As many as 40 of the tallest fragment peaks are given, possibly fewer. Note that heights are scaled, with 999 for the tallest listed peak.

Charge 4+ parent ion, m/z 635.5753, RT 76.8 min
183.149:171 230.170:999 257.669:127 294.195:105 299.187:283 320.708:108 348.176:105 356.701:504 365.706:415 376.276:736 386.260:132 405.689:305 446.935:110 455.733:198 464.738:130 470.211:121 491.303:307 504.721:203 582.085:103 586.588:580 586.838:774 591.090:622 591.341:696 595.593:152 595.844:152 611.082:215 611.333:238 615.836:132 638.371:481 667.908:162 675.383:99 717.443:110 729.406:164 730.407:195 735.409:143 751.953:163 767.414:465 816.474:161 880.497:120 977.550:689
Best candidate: [TMT6plex]-QRT[Phospho]DES[Phospho]VK[TMT6plex]PIEFDK[TMT6plex] - very strong, 99%
Intensity explained: 56% | Bonds covered: 12 of 13 | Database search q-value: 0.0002 | Taxon: Plasmodium falciparum
Peak labels:
- y1, 376.276
- y2, 491.303
- y3, 638.371
- y4, 767.414
- y5, 880.497
- y6, 977.550
- y7^2+, 667.908
- y8^2+, 717.443
- b2^2+, 257.669
- b3^2+, 348.176
- b4^2+, 405.689
- b5^2+, 470.211
- y9-98^2+, 751.953
- y10-98^2+, 816.474
- b3-98^2+, 299.187
- b4-98^2+, 356.701
- b6-98^2+, 504.721
- prec-98^4+, 611.082
- intact tag, 230.170
- prec-98^4+ 13C, 611.333

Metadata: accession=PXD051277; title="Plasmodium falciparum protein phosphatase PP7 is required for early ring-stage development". Source species: Plasmodium falciparum 3D7. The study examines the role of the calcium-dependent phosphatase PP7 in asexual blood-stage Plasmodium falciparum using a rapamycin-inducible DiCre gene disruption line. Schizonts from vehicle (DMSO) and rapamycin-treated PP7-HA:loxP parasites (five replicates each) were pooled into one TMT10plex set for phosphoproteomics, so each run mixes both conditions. Experimental condition: strain: 3D7 DiCre PP7-HA:loxP; material: schizonts (saponin-lysed parasite pellet); medium: RPMI 1640 with Albumax II in human erythrocytes; extract: SMOAC phosphopeptide enrichment, basic reversed-phase fractionation; tmt channels: vehicle (DMSO) vs rapamycin-induced PP7 disruption, 5 each; fraction: fraction 4. Proteins were subjected to digestion with trypsin. Spectra were acquired by HCD fragmentation; the instrument was Orbitrap Eclipse.